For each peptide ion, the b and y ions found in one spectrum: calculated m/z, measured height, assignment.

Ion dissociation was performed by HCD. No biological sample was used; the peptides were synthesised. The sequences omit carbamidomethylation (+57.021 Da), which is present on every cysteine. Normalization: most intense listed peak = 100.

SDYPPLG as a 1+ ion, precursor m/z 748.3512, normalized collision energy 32
189.123=2 y2
203.066=2 b2
286.176=21 y3
366.130=7 b3
383.229=100 y4
463.182=6 b4
546.292=2 y5
560.235=2 b5

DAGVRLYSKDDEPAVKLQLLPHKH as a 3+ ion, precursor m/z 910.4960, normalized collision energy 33
156.077=100 y1
187.071=4 b2
244.093=7 b3
284.172=30 y2
343.161=3 b4
421.231=11 y3
499.262=9 b5
518.283=66 y4
553.285=8 b10++
557.348=6 y9++
606.882=3 y10++
610.799=14 b11++
612.346=4 b6
631.367=12 y5
675.320=10 b12++
690.927=13 y12++
723.847=7 b13++
755.449=2 y13++
759.365=13 b14++
775.410=15 b7
808.899=13 b15++
812.962=1 y14++
862.442=9 b8
872.510=10 y7
929.489=11 b17++
985.594=13 y8
990.537=6 b9
993.518=6 b18++
1050.060=7 b19++
1105.564=11 b10
1106.602=12 b20++
1113.689=11 y9
1212.758=3 y10
1220.591=16 b11
1223.658=3 b22++
1283.795=1 y11
1287.706=3 b23++
1349.633=10 b12
1380.847=1 y12

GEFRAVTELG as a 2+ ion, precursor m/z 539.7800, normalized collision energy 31
187.071=3 b2
189.123=17 y2
381.201=1 b7++
445.722=2 b8++
490.241=2 b4
561.278=3 b5
660.346=16 b6
745.420=2 y7
761.394=13 b7
890.437=100 b8
892.489=3 y8

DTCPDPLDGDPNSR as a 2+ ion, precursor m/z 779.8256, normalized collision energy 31
175.119=2 y1
217.082=4 b2
262.151=2 y2
377.113=13 b3
473.247=84 y4
485.733=36 y9++
543.247=4 y10++
588.274=3 y5
589.192=2 b5
591.773=21 y11++
645.295=32 y6
671.788=20 y12++
760.322=26 y7
799.329=2 b7
873.406=8 y8
970.459=100 y9
1085.486=9 y10
1182.539=62 y11
1342.569=1 y12

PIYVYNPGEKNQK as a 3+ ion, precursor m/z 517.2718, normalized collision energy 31
147.113=35 y1
211.144=43 b2
275.171=3 y2
374.207=28 b3
389.214=11 y3
400.717=52 y7++
457.738=16 y8++
473.276=25 b4
539.270=37 y9++
588.804=31 y10++
636.339=11 b5
646.352=7 y5
670.336=100 y11++
703.373=18 y6
726.878=21 y12++
750.382=8 b6
800.426=83 y7
914.469=17 y8
1077.532=21 y9

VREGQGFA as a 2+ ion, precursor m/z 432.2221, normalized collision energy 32
237.123=10 y2
256.177=6 b2
285.653=2 b5++
314.164=2 b6++
385.219=2 b3
387.698=2 b7++
422.203=2 y4
442.241=5 b4
570.299=17 b5
627.321=100 b6
774.389=14 b7

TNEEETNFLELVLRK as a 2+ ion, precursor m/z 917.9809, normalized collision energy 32
147.113=7 y1
216.098=73 b2
303.214=18 y2
345.140=39 b3
416.298=34 y3
474.183=20 b4
515.366=35 y4
566.348=2 y9++
603.226=14 b5
616.872=7 y10++
628.450=46 y5
681.393=10 y11++
704.273=4 b6
745.914=10 y12++
757.493=60 y6
810.436=15 y13++
818.316=3 b7
844.928=1 b14++
867.457=9 y14++
870.577=68 y7
965.385=9 b8
1017.646=55 y8
1078.469=3 b9
1131.688=69 y9
1207.511=3 b10
1232.736=100 y10
1361.779=70 y11
1490.821=46 y12
1619.864=26 y13
1688.849=2 b14

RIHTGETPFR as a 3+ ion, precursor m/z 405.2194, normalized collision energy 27
175.119=19 y1
204.129=34 b3++
210.124=25 y3++
254.653=24 b4++
260.648=6 y4++
270.192=15 b2
283.164=20 b5++
322.187=10 y2
347.685=40 b6++
398.209=20 b7++
404.203=4 y7++
407.251=72 b3
419.240=100 y3
472.733=2 y8++
508.299=3 b4
520.288=44 y4
565.320=5 b5
649.330=21 y5
694.363=9 b6
706.352=41 y6
795.411=2 b7
807.400=10 y7

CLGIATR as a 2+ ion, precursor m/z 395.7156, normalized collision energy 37
175.119=39 y1
274.122=6 b2
276.167=5 y2
331.143=10 b3
347.204=23 y3
460.288=10 y4
517.309=100 y5
630.393=15 y6

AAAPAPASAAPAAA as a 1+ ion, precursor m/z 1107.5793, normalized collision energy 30
214.119=9 b3
311.171=73 b4
329.182=31 y4
382.208=50 b5
400.219=77 y5
471.256=38 y6
479.261=15 b6
550.298=12 b7
637.330=100 b8
708.367=93 b9
726.378=35 y9
779.405=35 b10
797.415=16 y10
876.457=18 b11
894.468=23 y11
947.495=11 b12
965.505=24 y12

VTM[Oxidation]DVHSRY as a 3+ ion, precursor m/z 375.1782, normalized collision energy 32
281.640=32 y4++
331.174=35 y5++
338.182=9 y2
388.688=17 y6++
425.214=64 y3
462.206=30 y7++
471.727=13 b8++
512.729=25 y8++
562.273=100 y4
661.342=36 y5
776.369=97 y6
786.345=6 b7

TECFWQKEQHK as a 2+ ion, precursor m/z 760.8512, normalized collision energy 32
147.113=31 y1
231.098=85 b2
284.172=69 y2
391.128=98 b3
412.230=24 y3
492.257=11 y7++
538.197=27 b4
541.273=50 y4
565.791=15 y8++
645.806=100 y9++
669.368=72 y5
687.798=14 b10++
710.327=15 y10++
724.276=18 b5
797.426=51 y6
852.334=11 b6
980.429=3 b7
983.506=95 y7
1109.472=24 b8
1130.574=46 y8
1237.531=27 b9
1290.605=37 y9
1374.590=9 b10